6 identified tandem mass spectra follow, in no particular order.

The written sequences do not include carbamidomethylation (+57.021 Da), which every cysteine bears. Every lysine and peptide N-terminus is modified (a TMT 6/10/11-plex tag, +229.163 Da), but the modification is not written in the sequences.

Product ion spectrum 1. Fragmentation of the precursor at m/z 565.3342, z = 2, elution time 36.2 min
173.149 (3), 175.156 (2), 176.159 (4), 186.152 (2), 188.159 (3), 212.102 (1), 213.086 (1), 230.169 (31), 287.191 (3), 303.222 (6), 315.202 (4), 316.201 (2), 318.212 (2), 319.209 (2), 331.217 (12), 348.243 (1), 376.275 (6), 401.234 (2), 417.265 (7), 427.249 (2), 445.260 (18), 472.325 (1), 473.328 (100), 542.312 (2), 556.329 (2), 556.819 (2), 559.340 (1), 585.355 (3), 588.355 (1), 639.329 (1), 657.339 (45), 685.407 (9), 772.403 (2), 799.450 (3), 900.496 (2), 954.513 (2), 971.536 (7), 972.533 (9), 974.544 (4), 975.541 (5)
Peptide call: GSAPDPK (prob. 0.98)
Precursor mass error: -0.5 ppm; Intensity explained: 73%; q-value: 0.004
Peak assignments: y2 at 473.328 | b5 at 657.339 | intact tag at 230.169 | b3 at 445.260 | y4 at 685.407 | a3 at 417.265 | y1 at 376.275 | b1 at 287.191 | b3-H2O at 427.249 | b4 at 542.312 | prec-NH3^2 at 556.819 | prec-H2O^2 at 556.329 | y3 at 588.355 | internal-PD at 213.086 | b5-H2O at 639.329

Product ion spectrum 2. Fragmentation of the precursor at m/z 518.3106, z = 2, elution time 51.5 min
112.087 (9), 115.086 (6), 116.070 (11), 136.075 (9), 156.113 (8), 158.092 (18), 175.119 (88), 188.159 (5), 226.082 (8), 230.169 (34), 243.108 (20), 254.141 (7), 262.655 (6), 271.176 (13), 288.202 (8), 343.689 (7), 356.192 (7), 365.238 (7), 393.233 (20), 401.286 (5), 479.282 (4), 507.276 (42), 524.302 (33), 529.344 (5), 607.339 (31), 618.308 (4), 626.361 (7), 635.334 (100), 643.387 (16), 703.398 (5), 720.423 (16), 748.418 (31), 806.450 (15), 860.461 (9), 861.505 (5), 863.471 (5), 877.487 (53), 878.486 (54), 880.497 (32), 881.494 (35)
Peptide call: YNGALIR (prob. 0.98)
Precursor mass error: -0.9 ppm; Intensity explained: 63%; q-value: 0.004
Peak assignments: b4 at 635.334 | y1 at 175.119 | b2 at 507.276 | intact tag at 230.169 | b5 at 748.418 | a4 at 607.339 | b1 at 393.233 | internal-NGA at 243.108 | y1-NH3 at 158.092 | y6 at 643.387 | a5 at 720.423 | y2-NH3 at 271.176 | immonium Y at 136.075 | immonium R-NH3 at 112.087 | y2 at 288.202 | internal-NGAL at 356.192 | a1 at 365.238 | y6-NH3 at 626.361 | y5 at 529.344 | b6 at 861.505 | y3 at 401.286 | a2 at 479.282 | b4-NH3 at 618.308

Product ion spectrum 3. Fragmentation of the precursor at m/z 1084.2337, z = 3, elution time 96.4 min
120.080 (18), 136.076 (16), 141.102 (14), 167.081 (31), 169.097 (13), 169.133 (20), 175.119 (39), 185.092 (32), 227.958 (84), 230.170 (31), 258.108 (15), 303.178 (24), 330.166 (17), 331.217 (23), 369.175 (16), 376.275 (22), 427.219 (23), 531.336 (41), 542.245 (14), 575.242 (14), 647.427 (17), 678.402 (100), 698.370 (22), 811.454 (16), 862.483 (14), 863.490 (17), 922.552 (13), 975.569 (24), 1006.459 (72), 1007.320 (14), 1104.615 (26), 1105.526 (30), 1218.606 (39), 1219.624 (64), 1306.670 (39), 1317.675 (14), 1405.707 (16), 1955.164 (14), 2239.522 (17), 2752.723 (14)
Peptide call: TVTFPSLEDSPSLELSVIVPAYNEEQR selected as M+1 (prob. 0.99)
Intensity explained: 74%; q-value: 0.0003
Peak assignments: b4 at 678.402 | y8 at 1006.459 | b9 at 1219.624 | b3 at 531.336 | b10 at 1306.670 | y10 at 1218.606 | y1 at 175.119 | internal-PS at 185.092 | internal-PS-H2O at 167.081 | intact tag at 230.170 | y9 at 1105.526 | b8 at 1104.615 | y2 at 303.178 | b7 at 975.569 | b1 at 331.217 | internal-PSLE at 427.219 | immonium F at 120.080 | b6 13C at 863.490 | internal-SLE at 330.166 | immonium Y at 136.076 | internal-EQ at 258.108 | y11 at 1317.675 | internal-PA-CO at 141.102 | internal-PSLED at 542.245 | b6 at 862.483 | internal-PAYNE at 575.242 | internal-PA at 169.097

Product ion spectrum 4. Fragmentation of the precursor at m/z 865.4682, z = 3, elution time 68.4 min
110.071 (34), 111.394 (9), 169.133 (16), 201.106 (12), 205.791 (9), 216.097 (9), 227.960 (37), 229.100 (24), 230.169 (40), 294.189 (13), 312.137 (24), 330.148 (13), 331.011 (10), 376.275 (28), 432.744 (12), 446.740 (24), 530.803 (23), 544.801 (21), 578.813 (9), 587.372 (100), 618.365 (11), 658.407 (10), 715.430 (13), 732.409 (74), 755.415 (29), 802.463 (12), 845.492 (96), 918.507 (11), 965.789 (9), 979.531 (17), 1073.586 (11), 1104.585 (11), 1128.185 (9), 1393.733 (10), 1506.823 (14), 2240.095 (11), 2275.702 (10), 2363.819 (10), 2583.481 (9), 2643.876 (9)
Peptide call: LSTSNLPMTLTTNTSSGAPNK selected as M+1 (prob. 0.99)
Intensity explained: 59%; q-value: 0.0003
Peak assignments: y3 at 587.372 | b6 at 845.492 | b5 at 732.409 | intact tag at 230.169 | y1 at 376.275 | internal-PM at 229.100 | internal-PMT-H2O at 312.137 | y5 at 715.430 | internal-PMT at 330.148 | y3^2 at 294.189 | y6 at 802.463 | internal-PM-CO at 201.106 | y9 at 1104.585 | b4 at 618.365 | b8 at 1073.586 | y4 at 658.407 | internal-TN at 216.097

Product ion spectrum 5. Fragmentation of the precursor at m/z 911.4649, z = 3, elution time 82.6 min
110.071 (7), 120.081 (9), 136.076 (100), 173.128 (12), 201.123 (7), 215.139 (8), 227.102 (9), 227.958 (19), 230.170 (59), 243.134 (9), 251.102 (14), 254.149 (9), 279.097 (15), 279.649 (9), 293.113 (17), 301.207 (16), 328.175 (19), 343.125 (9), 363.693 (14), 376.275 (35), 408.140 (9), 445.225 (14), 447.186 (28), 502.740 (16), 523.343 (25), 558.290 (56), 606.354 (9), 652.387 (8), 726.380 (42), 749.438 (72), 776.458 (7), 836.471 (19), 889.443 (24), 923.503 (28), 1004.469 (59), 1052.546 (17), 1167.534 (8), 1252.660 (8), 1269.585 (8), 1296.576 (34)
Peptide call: APCPAYDYELASLESSPEFK (prob. 0.90)
Precursor mass error: +9.9 ppm; Intensity explained: 84%; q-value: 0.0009
Peak assignments: immonium Y at 136.076 | y4 at 749.438 | b7 at 1004.469 | intact tag at 230.170 | b3 at 558.290 | b5 at 726.380 | y1 at 376.275 | b9 at 1296.576 | internal-PAYD at 447.186 | y6 at 923.503 | y2 at 523.343 | b6 at 889.443 | y5 at 836.471 | internal-YE at 293.113 | y7 at 1052.546 | b1 at 301.207 | internal-YD at 279.097 | internal-YD-CO at 251.102 | internal-SL-CO at 173.128 | internal-PE at 227.102 | immonium F at 120.081 | internal-EL at 243.134 | internal-DYE at 408.140 | b8 at 1167.534 | y3 at 652.387 | y9 at 1252.660 | internal-EL-CO at 215.139 | internal-SL at 201.123

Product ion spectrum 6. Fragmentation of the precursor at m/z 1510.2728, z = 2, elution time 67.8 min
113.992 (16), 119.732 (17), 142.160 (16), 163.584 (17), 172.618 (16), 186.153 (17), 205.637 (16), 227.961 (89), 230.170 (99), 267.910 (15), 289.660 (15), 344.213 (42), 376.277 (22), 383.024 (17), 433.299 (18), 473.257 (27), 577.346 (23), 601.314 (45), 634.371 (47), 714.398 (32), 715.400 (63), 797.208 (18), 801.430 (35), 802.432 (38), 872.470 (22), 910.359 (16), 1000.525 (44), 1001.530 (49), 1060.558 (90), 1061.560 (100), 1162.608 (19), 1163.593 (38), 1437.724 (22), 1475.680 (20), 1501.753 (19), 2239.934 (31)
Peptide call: NEQLSAQYFGTLSSTTPGGSQGGSGK selected as M+2 (prob. 0.98)
Intensity explained: 68%; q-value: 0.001
Peak assignments: y10 13C at 1061.560 | intact tag at 230.170 | y10 at 1060.558 | b4 13C at 715.400 | b7 13C at 1001.530 | y5 at 634.371 | b3 at 601.314 | b7 at 1000.525 | b1 at 344.213 | b5 13C at 802.432 | b8 at 1163.593 | b5 at 801.430 | b4 at 714.398 | b2 at 473.257 | y4 at 577.346 | y1 at 376.277 | b6 at 872.470 | y2 at 433.299

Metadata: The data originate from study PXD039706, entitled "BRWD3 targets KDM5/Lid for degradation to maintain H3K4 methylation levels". Species sampled: Drosophila melanogaster. The sample: material: embryos; time: 18-24 h after egg laying; extract: anti-HA immunoprecipitation; mixed conditions: BRWD3-HA IP and Oregon-R control IP, 3 replicates each. Cleaved with trypsin. How were the spectra acquired? On Orbitrap Fusion, using HCD.